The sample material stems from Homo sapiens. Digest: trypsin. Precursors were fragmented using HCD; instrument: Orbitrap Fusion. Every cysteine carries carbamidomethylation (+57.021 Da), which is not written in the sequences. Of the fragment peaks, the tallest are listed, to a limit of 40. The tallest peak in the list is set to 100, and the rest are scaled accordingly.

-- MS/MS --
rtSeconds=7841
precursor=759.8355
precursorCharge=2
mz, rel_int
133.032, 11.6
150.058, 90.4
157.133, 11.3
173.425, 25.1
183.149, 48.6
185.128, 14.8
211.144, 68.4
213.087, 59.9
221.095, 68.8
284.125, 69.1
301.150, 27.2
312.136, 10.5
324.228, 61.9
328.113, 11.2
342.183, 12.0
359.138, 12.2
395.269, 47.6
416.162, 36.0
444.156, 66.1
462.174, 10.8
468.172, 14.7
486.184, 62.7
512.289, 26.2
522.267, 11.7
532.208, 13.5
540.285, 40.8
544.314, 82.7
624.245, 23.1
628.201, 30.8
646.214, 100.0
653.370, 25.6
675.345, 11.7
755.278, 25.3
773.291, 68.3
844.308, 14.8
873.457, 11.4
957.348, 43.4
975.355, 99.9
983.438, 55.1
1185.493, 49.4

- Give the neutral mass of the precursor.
  1517.656 Da, obtained as 2 × (m/z − 1.00728).

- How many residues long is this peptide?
  14 residues.

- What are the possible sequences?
  SDPDACPTMPLLAM [very strong]

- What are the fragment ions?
  150.058 [y1]; 157.133 [int(LA-28)]; 183.149 [int(PL-28)]; 185.128 [int(LA)]; 211.144 [int(PL)]; 213.087 [int(DP)]; 221.095 [y2]; 284.125 [int(PDA)]; 324.228 [int(PLL)]; 328.113 [int(DPD)]; 342.183 [int(MPL)]; 359.138 [int(CPT)]; 444.156 [int(PDAC)]; 468.172 [b5-18]; 486.184 [b5]; 540.285 [int(PTMPL)]; 544.314 [y5]; 628.201 [b6-18]; 646.214 [b6]; 653.370 [int(PTMPLL)]; 844.308 [b8]; 873.457 [y8]; 957.348 [b9-18]; 975.355 [b9]; 1185.493 [b11]

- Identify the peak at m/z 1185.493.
  It is b11 at m/z 1185.493: the first 11 residues (SDPDACPTMPL), charge 1+.

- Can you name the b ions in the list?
  b5, b6, b8, b9 and b11.

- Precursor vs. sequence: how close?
  Computed m/z 759.8355, giving 0.0 ppm error.

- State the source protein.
  Gem-associated protein 4 (GEMIN4, P57678), residues 205 to 218.